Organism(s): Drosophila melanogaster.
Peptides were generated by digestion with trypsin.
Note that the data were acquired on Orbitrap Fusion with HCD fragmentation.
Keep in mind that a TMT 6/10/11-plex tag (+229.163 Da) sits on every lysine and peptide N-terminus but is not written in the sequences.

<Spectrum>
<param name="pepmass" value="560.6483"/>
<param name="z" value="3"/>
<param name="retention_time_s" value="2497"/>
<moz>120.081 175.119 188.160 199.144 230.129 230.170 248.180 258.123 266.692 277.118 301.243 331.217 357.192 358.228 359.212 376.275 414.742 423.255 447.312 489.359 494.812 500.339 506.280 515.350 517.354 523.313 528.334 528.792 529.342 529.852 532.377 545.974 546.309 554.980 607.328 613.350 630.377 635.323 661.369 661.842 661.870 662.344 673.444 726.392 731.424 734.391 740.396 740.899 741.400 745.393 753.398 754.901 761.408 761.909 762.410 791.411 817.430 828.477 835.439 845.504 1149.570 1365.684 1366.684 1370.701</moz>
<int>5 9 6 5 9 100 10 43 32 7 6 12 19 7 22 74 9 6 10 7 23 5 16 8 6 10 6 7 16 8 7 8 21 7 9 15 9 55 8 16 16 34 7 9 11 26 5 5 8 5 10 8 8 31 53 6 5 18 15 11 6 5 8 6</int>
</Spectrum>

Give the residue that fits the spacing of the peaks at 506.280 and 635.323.
Spacing 129.043 -> glutamate (E), residue mass 129.043.

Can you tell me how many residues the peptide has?
10 residues in total.

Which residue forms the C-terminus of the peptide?
Lysine (K).

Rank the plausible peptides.
EFEVTPTDRK [confident]

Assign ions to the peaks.
230.170 cleaved tag
376.275 y1
635.323 b3
266.692 y2(2+)
734.391 b4
359.212 b1
828.477 y5-17
506.280 b2
835.439 b5
331.217 a1
845.504 y5
731.424 y4-17
523.313 y7(2+)
607.328 a3
630.377 y3-17
414.742 y5-17(2+)
661.369 y9(2+)
515.350 y2-17
532.377 y2
423.255 y5(2+)
120.081 imm(F)
817.430 b5-18

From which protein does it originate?
Myosin heavy chain 95F (jar, Q01989), residues 29 to 38.

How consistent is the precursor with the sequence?
With a calculated m/z of 560.6505, the error comes to -3.9 ppm.